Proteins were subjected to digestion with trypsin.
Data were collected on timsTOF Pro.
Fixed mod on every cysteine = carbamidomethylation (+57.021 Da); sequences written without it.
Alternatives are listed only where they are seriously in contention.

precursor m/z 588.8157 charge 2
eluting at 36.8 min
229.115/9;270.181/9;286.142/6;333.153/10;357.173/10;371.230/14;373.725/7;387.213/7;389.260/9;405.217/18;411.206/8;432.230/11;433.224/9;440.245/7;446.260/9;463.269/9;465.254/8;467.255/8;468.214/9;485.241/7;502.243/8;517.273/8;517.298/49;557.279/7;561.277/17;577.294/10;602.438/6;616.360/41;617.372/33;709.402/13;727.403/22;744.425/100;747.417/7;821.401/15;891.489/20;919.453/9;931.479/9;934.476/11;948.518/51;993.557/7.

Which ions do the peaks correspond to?
mz,ion
229.115,b2
286.142,b3
371.230,y3-NH3
517.298,y4
561.277,b5
616.360,y5
727.403,y6-NH3
744.425,y6
891.489,y7
931.479,y8-NH3
948.518,y8

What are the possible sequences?
DLGFQVEQIK (confidence 99%)